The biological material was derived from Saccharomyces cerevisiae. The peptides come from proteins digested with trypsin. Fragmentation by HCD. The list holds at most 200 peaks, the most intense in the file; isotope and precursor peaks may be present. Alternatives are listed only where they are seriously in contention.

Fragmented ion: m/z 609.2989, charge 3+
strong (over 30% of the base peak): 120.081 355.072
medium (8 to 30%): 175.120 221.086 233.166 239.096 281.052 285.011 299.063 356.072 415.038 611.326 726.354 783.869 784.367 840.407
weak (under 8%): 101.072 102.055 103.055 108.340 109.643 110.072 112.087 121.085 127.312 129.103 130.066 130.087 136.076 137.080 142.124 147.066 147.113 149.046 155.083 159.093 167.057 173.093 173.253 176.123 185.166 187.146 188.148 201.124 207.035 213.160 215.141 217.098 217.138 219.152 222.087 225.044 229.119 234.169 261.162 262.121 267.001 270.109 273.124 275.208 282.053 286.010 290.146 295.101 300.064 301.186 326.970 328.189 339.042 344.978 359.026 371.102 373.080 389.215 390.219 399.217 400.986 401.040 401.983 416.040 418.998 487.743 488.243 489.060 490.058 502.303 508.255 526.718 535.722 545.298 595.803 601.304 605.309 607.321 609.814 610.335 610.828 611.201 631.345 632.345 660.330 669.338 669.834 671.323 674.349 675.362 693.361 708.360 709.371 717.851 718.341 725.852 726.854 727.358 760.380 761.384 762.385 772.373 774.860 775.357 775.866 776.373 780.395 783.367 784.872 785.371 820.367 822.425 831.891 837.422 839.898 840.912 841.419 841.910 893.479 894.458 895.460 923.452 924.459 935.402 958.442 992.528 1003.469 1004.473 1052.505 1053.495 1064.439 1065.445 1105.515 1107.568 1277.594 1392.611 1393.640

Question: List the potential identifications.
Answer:
- FLDNQREYEELVDR (high, 99%)

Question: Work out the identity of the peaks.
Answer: [(175.120, "y1 +R"), (290.146, "y2 +D"), (389.215, "y3 +V"), (502.303, "y4 +L"), (631.345, "y5 +E"), (760.380, "y6 +E"), (923.452, "y7 +Y"), (1052.505, "y8 +E"), (725.852, "y11++ +NQR"), (783.367, "y12++ +D"), (839.898, "y13++ +L"), (261.162, "b2 +FL"), (273.124, "y2-NH3"), (595.803, "y9-H2O++"), (660.330, "y10-NH3++"), (774.860, "y12-NH3++"), (233.166, "a2"), (328.189, "internal LVD"), (101.072, "Q immonium"), (102.055, "E immonium"), (112.087, "R-NH3 immonium"), (120.081, "F immonium"), (136.076, "Y immonium"), (121.085, "F immonium M+1"), (137.080, "Y immonium M+1"), (176.123, "y1 M+1"), (234.169, "a2 M+1"), (632.345, "y5 M+1"), (775.357, "y12-NH3++ M+1")]

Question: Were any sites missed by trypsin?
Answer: The missed-cleavage count is 1, with no cut after R6.

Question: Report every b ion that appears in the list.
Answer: b2.